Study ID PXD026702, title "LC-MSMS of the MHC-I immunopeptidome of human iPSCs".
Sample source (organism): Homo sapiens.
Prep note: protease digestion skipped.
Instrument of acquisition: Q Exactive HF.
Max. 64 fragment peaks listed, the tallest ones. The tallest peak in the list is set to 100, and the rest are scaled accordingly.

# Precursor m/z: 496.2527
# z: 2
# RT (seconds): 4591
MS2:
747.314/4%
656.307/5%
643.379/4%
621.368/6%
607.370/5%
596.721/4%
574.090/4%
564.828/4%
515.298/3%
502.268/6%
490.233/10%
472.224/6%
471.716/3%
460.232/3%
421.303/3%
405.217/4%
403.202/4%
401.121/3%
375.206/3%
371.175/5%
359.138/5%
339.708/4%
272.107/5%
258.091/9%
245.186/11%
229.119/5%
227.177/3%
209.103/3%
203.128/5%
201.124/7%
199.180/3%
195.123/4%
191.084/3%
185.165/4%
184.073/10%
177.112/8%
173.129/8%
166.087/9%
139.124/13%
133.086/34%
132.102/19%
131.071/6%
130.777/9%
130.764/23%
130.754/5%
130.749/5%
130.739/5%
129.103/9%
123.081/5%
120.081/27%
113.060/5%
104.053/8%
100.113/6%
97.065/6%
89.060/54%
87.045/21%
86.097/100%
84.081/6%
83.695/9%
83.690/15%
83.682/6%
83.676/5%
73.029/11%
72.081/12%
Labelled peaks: 132.102 is y(1); 245.186 is y(2); 405.217 is y(3); 502.268 is y(4); 403.202 is b(4); 490.233 is b(5); 747.314 is b(7); 227.177 is y(2)-H2O; 272.107 is b(3)-H2O; 472.224 is b(5)-H2O; 191.084 is a(2); 375.206 is a(4); 371.175 is internal PC[+57.0215]L; 86.097 is L/I immonium; 104.053 is M immonium
Best match: MSALSPC[+57.0215]LL
Assignment confidence: very high
Modified residues: carbamidomethylation on C7 | Molecular formula: C42H74N10O13S2 | Monoisotopic mass: 990.4878 Da | Intensity explained: 31% | Bond coverage: 5 of 8 | Organism: Homo sapiens | Neutral mass: 990.491 Da